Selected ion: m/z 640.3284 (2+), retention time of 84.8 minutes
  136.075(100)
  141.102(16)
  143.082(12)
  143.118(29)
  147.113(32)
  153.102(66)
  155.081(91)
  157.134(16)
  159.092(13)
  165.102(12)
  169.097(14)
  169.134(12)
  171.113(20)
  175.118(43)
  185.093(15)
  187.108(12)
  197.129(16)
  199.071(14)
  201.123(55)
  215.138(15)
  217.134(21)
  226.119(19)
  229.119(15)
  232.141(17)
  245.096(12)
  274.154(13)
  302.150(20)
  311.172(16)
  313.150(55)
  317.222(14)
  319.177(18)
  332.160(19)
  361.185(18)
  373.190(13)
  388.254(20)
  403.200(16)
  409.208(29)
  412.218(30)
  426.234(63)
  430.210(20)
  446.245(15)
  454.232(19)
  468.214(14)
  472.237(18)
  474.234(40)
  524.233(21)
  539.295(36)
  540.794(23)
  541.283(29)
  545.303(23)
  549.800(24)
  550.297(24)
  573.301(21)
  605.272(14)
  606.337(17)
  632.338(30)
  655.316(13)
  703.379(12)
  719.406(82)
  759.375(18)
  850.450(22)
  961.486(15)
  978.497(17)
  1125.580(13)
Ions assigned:
  147.113 y1+ +K
  317.222 y3+ +AV
  388.254 y4+ +A
  719.406 y7+ +PAY
  850.450 y8+ +M
  978.497 y9+ +Q
  1125.580 y10+ +F
  155.081 b2+ +GP
  302.150 b3+ +F
  430.210 b4+ +Q
  961.486 y9-NH3+
  274.154 a3+
  332.160 internal-PAY
  373.190 internal-PFQ
  403.200 internal-PAYA
  474.234 internal-PAYAA
  573.301 internal-PAYAAV
  136.075 imm Y
Proposed peptide: GPFQMPAYAAVK
Confidence: 99%
Alternative assignments: none
PTMs: none; Formula: C60H90N14O15S; Monoisotopic mass: 1278.6431 Da; Error: -0.6 ppm; Cleavages seen: 7 of 11; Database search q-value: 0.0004; Organism: Cupriavidus metallidurans; Cleavage: one end was not made by the enzyme; Residues the ladder does not order: G1-P2, P6-Y8, A10-V11

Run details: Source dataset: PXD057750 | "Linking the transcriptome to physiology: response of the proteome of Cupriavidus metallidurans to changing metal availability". Sample organism: Cupriavidus metallidurans CH34. Conditions of this sample: medium: Tris-buffered mineral salt medium with sodium gluconate. Peptides were generated by digestion with trypsin. Recorded with HCD fragmentation (instrument: Orbitrap Exploris 480).